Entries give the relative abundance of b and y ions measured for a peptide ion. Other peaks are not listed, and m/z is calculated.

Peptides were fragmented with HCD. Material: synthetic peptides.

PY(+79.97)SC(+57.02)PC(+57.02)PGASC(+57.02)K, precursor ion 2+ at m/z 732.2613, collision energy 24
147.113	12	y1
307.143	17	y2
341.090	69	b2
394.175	38	y3
428.122	16	b3
465.213	7	y4
522.234	14	y5
588.152	70	b4
619.287	96	y6
779.317	7	y7
845.236	66	b6
876.370	100	y8
1036.401	22	y9
1070.347	22	b9
1123.433	66	y10
1157.379	5	b10
1317.410	14	b11
1366.463	13	y11

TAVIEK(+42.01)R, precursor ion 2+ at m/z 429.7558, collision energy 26
173.092	61	b2
175.119	4	y1
272.160	19	b3
294.179	5	y4++
343.713	11	y5++
345.224	16	y2
385.245	1	b4
474.267	51	y3
587.351	100	y4
686.420	98	y5
757.457	10	y6

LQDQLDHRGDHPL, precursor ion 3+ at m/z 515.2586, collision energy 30
229.155	71	y2
242.150	16	b2
357.177	7	b3
366.214	6	y3
416.215	37	y7++
473.728	3	y8++
530.270	4	y9++
589.781	5	b10++
594.299	16	y10++
651.813	100	y11++
658.311	15	b11++
706.837	11	b12++
713.346	3	b6
715.842	34	y12++
831.422	6	y7

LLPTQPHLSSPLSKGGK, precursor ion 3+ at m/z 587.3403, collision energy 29
147.113	3	y1
227.175	15	b2
261.156	4	y3
343.713	3	y7++
387.229	3	y8++
476.283	1	y5
487.287	2	y10++
604.343	10	y12++
668.373	4	y13++
686.420	4	y7
718.896	9	y14++
767.423	100	y15++
773.452	3	y8
860.484	6	y9
973.568	2	y10
1207.679	7	y12

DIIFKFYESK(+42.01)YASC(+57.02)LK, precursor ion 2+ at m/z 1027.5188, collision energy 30
147.113	7	y1
229.118	80	b2
260.197	11	y2
342.202	86	b3
420.228	16	y3
489.271	19	b4
507.260	39	y4
578.297	27	y5
617.366	7	b5
741.360	30	y6
764.434	40	b6
774.393	3	b12++
783.387	41	y12++
856.921	42	y13++
911.466	10	y7
913.463	26	y14++
927.497	11	b7
970.005	11	y15++
998.498	48	y8
1056.540	7	b8
1127.540	42	y9
1290.604	82	y10
1313.678	10	b10
1437.672	100	y11
1476.741	3	b11
1565.767	34	y12
1712.835	21	y13

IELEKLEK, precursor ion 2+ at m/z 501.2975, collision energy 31
147.113	21	y1
243.134	66	b2
356.218	5	b3
380.234	12	y6++
389.239	8	y3
444.755	19	y7++
517.334	14	y4
613.356	13	b5
646.377	21	y5
726.440	4	b6
759.461	100	y6
855.482	6	b7
888.504	63	y7

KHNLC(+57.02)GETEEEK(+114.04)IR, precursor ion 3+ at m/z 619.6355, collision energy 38
175.119	38	y1
266.161	14	b2
288.203	26	y2
355.674	3	b6++
380.204	8	b3
420.195	5	b7++
470.719	5	b8++
493.288	11	b4
530.341	42	y3
653.319	8	b5
659.383	73	y4
710.340	10	b6
788.426	100	y5
839.383	18	b7
917.469	56	y6
940.431	5	b8
1018.516	44	y7
1069.473	6	b9
1147.559	4	y8
1204.580	12	y9
1364.611	4	y10

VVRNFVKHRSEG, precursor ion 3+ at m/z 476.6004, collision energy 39
235.148	4	b4++
293.141	14	y5++
355.245	18	b3
357.188	6	y6++
422.264	4	b7++
448.215	23	y4
469.288	100	b4
585.274	80	y5
616.357	52	b5
713.369	88	y6
715.425	12	b6
812.437	12	y7
843.520	7	b7